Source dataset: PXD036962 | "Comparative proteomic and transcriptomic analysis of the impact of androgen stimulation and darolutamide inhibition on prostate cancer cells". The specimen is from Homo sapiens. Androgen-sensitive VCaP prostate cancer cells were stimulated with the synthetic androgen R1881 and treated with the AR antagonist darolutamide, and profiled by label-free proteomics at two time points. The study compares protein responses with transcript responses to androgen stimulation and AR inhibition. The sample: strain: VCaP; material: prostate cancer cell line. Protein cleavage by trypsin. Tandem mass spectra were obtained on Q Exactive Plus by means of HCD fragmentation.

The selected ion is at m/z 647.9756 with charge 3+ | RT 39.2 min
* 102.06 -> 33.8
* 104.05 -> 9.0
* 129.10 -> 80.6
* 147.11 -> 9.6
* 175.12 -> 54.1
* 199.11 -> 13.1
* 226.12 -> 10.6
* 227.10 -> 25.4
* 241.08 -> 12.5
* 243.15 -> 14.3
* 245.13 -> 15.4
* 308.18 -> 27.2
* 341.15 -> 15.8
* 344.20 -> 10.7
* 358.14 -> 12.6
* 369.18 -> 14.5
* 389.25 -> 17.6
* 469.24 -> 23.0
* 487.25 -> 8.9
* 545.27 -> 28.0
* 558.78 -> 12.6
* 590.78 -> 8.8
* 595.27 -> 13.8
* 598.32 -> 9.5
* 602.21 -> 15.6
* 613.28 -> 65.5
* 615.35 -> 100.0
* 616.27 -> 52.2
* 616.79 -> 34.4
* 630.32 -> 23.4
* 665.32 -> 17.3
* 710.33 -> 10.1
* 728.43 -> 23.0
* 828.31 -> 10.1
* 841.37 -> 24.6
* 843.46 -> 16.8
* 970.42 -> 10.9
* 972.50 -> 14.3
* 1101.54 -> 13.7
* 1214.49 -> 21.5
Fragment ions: imm. E at 102.06; imm. M at 104.05; y1-H2O at 129.10; y1 at 147.11; int. PE-CO at 199.11; int. PE at 227.10; b2-H2O at 241.08; int. NK at 243.15; y5++ at 308.18; int. PEN at 341.15; int. EPM at 358.14; b3-H2O at 369.18; y3 at 389.25; int. PENK at 469.24; b5-H2O at 595.27; y5-NH3 at 598.32; int. PMEED at 602.21; b5 at 613.28; y5 at 615.35; y10++ at 616.79; y11++ at 665.32; y6 at 728.43; b7 at 841.37; y7 at 843.46; b8 at 970.42; y8 at 972.50; y9 at 1101.54; b10 at 1214.49
Peptide call: [+27.9949]-ETKPEPMEEDLPENKK (90%)
Modifications: formylation on the N-terminus
Chemical formula: C82H132N20O32S
Precursor error: +0.6 ppm
Intensity explained: 74%
Protein: Stress-induced-phosphoprotein 1 (STIP1, P31948)
Residues: 208-223